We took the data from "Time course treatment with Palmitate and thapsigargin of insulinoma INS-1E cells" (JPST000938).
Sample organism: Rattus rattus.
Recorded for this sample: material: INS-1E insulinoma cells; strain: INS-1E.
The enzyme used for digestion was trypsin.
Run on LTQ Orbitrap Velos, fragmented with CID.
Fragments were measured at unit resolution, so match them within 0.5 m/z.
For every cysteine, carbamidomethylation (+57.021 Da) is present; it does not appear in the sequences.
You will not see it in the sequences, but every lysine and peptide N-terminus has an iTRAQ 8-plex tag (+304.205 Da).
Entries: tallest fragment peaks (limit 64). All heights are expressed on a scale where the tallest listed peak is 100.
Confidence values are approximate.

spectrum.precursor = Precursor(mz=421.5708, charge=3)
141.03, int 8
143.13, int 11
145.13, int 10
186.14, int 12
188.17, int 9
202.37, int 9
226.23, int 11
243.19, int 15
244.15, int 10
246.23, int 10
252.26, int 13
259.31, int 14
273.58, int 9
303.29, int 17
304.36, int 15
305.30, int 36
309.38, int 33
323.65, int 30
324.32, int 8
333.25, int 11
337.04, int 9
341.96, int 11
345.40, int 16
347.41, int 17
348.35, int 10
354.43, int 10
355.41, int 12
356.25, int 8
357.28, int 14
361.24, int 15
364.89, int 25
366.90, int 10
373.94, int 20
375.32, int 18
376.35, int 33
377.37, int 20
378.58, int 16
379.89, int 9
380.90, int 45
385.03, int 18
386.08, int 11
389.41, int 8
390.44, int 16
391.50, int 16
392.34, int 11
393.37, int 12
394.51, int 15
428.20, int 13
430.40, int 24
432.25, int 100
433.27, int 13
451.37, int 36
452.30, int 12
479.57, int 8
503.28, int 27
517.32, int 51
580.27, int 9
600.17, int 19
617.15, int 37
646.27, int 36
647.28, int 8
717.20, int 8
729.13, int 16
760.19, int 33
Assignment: VLENAEGAR [99%]
Modified residues: only the fixed ones | Calculated mass: 1261.6933 Da | Precursor mass error: -2.2 ppm | Bond coverage: 7 of 8 | Precursor neutral mass: 1261.691 Da | Order not fixed by the main ion series: A8-R9
Fragment annotation: y2+ (246.23) | y5++ (252.26) | y3+ (303.29) | y6++ (309.38) | y7++ (373.94) | a1+ (376.35) | b4++ (380.90) | y8++ (430.40) | y4+ (432.25) | y4+ isotope (433.27) | y5+ (503.28) | b2+ (517.32) | y6+ (617.15) | b3+ (646.27) | b3+ isotope (647.28) | b4+ (760.19)